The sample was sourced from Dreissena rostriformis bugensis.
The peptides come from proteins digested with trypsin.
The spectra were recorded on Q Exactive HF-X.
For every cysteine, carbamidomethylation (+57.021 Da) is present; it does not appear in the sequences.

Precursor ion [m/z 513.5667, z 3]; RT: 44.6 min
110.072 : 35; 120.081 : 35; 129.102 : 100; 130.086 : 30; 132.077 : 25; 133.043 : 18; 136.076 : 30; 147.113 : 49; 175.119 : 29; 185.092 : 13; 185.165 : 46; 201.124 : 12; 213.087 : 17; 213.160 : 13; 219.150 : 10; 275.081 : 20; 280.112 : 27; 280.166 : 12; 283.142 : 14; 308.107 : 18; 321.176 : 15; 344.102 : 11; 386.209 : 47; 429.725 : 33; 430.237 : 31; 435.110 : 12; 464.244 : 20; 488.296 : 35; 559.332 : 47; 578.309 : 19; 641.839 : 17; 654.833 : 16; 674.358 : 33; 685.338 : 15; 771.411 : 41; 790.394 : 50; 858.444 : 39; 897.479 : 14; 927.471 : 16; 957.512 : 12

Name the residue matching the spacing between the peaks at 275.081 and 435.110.
Gap of 160.029 observed, consistent with residue mass 160.031 for cysteine (C) with carbamidomethylation.

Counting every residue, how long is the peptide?
Its length is 14 residues.

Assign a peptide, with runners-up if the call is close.
NCCFVSPDAGGAKR
ID confidence: 0.99

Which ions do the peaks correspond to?
immonium F = 120.08; immonium C(cam) = 133.04; y1 = 175.12; b2 = 275.08; y6++ = 280.17; y8++ = 386.21; y9++ = 429.73; b3 = 435.11; y5 = 488.30; y6 = 559.33; y7 = 674.36; y8 = 771.41; y9 = 858.44; y10 = 957.51

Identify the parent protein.
ribose-phosphate diphosphokinase (DPMN_115477, A0A9D4KM13, Dreissena polymorpha), residues 38 to 51.

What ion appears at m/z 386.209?
The signal at m/z 386.209 corresponds to y8++, namely the last 8 residues (PDAGGAKR), charge 2+.